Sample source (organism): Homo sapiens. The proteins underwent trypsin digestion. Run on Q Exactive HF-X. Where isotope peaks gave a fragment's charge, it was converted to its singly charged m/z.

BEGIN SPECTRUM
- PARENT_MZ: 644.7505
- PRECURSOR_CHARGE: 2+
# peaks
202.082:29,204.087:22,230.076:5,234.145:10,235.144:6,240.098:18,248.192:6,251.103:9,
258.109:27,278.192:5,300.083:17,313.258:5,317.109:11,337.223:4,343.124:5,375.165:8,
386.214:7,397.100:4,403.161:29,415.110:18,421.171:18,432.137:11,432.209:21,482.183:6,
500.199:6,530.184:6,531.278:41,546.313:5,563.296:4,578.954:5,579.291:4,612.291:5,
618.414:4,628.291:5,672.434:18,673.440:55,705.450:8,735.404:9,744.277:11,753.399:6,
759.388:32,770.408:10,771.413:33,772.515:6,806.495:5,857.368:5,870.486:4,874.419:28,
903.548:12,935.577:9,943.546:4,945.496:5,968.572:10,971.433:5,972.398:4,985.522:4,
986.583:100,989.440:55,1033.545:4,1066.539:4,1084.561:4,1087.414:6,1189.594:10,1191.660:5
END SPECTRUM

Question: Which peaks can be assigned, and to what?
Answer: 234.145 y2 +SK | 530.184 y4 +S(+79.97)E | 744.277 y6 +DV | 857.368 y7 +L | 972.398 y8 +D | 1087.414 y9 +D | 202.082 b2 +SN | 317.109 b3 +D | 432.137 b4 +D | 432.209 y4-H3PO4 | 531.278 y5-H3PO4 | 759.388 y7-H3PO4 | 874.419 y8-H3PO4 | 989.440 y9-H3PO4 | 300.083 b3-NH3 | 415.110 b4-NH3

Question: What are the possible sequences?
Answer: SNDDLDVS(+79.97)ESK
Estimated probability: 0.90
Other candidates: SNDDLDVSES(+79.97)K (confidence 0.05)
Same sequence; the site is what is uncertain.